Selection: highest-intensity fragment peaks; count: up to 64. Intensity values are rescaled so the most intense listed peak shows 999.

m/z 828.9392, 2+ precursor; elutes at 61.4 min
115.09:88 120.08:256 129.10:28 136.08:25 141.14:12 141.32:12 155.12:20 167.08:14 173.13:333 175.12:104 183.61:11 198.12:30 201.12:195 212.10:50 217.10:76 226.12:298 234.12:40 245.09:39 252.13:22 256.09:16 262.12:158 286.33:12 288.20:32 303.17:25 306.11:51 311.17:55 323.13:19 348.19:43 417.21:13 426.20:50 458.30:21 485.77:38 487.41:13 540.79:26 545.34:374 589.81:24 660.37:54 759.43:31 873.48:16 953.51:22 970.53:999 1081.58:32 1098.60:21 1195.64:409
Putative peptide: TVFNPQPNVDSAVIR (confident)
Modifications: none
Calculated monoisotopic mass: 1655.8631 Da
Matched intensity: 86%
Organism: Priestia megaterium
Order not shown by the fragments: T1-V2, P5-Q6, S11-V13
Explained peaks: [(970.53, "y9+"), (1195.64, "y11+"), (545.34, "y5+"), (173.13, "a2+"), (226.12, "internal-PQ"), (120.08, "imm. F"), (201.12, "b2+"), (262.12, "internal-FN"), (175.12, "y1+"), (311.17, "internal-PNV"), (660.37, "y6+"), (212.10, "internal-NP"), (426.20, "internal-PNVD"), (348.19, "b3+"), (234.12, "internal-FN-CO"), (485.77, "y9++"), (288.20, "y2+"), (759.43, "y7+"), (198.12, "internal-PQ-CO"), (540.79, "y10-H2O++"), (589.81, "y11-NH3++"), (953.51, "y9-NH3+"), (873.48, "y8+")]

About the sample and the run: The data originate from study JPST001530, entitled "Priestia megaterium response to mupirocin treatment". Sample: Priestia megaterium NBRC 15308 = ATCC 14581. Sample details: strain: NBRC 15308 (ATCC 14581). Enzyme used for proteolysis: trypsin. Acquisition instrument: Q Exactive.